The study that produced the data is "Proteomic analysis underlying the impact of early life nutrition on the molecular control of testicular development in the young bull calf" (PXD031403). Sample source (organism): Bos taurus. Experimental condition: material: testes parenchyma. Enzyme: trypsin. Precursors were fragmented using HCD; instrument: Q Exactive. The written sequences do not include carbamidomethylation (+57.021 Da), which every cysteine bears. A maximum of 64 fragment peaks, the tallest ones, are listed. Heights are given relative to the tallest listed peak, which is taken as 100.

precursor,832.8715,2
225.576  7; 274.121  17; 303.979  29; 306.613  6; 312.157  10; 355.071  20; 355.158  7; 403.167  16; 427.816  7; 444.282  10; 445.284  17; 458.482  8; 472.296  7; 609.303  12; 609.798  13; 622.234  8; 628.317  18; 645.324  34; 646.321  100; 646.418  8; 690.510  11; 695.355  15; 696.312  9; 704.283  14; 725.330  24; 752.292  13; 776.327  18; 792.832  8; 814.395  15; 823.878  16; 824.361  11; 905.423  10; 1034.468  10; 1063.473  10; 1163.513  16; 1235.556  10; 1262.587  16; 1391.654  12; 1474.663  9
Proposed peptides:
1. LCEVEEGDKEDVDK | 90%
Mods: only the fixed ones
Calculated mass: 1663.7247 Da
Precursor error: +2.3 ppm
Share of listed intensity explained: 23%
Cleavages seen: 6 of 13
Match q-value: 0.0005
Source protein: Aldehyde dehydrogenase 1A1 (ALDH1A1, P48644)
Protein positions: 49-62
Observed mass: 1663.728 Da
Stretches of unproven order: G7-K14
Matched peaks:
905.423  y8
1034.468  y9
1163.513  y10
1262.587  y11
696.312  y12^2+
776.327  y13^2+
274.121  b2
403.167  b3
823.878  precursor-18^2+
824.361  precursor-17^2+